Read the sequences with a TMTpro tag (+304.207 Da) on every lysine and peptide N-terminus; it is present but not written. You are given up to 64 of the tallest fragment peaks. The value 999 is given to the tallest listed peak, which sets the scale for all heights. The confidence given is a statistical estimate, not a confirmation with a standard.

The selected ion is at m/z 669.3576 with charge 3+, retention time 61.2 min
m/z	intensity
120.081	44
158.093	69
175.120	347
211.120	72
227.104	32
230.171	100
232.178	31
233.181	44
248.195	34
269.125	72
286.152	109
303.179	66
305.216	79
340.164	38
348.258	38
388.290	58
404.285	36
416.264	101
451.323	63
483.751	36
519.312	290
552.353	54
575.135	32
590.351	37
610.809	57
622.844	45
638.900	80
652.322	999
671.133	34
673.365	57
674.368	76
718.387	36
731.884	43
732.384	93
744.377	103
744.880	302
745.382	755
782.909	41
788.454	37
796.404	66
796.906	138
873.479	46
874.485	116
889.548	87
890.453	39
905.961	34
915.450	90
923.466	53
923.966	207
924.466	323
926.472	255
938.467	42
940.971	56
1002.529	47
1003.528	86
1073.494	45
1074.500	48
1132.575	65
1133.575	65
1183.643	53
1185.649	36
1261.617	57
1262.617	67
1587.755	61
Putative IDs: {"VDAREEESIQEIQR": "99%"}
PTMs: only the fixed ones; Molecular formula: C77[13C]7H141N23[15N]2O31; Monoisotopic mass: 2005.0401 Da; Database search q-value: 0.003; Taxon: Mus musculus; Neutral mass: 2005.051 Da; Order not fixed by the main ion series: R4-E6, Q10-E11
What each peak is: y1 = 175.120, b2 = 519.312, y2-NH3 = 286.152, y12++ = 744.377, y3 = 416.264, precursor++ = 1003.528, cleaved tag = 305.216, y1-NH3 = 158.093, y2 = 303.179, b7 = 1133.575, b8++ = 610.809, y5 = 673.365, y8 = 1002.529, y7 = 873.479, b3 = 590.351, b1 = 404.285

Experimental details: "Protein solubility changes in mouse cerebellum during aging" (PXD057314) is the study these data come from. The sample was taken from Mus musculus. The sample: run type: fraction series; material: cerebellum; fraction: 20. Proteins were digested with trypsin. The instrument in this experiment was Orbitrap Exploris 480; ions were fragmented by HCD.